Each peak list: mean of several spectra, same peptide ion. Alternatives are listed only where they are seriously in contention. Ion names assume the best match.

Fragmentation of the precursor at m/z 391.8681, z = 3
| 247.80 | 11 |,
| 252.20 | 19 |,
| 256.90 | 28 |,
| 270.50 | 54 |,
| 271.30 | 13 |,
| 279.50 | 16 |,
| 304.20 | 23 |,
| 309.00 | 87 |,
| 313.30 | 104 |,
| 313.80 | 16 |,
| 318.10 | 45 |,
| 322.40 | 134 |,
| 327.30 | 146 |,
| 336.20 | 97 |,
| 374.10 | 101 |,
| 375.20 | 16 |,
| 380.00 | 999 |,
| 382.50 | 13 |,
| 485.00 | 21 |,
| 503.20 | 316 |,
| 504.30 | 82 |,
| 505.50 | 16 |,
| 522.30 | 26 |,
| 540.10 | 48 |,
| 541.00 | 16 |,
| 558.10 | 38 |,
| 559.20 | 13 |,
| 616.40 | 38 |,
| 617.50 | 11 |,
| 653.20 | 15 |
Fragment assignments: {"y3 +NLK": 374.10, "y4 +E": 503.20, "y5 +L": 616.40, "y5++": 309.00, "b5": 558.10, "b6++ +L": 336.20, "b5-H2O": 540.10, "b5-H2O++": 270.50, "b6-H2O++": 327.30, "y3 13C": 375.20, "y4 13C": 504.30, "b5-H2O 13C": 541.00, "b5 13C": 559.20, "y5 13C": 617.50}
Best candidate: EHFGSLENLK, 90%
PTMs: none; Calculated mass: 1172.5826 Da; Backbone bonds with an ion: 3 of 9; Protein's organism: Escherichia coli; Stretches of unproven order: E1-S5, N8-K10

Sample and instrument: Sample species: Escherichia coli. Fragmentation method: CID. Fragment tolerance: 0.5 m/z.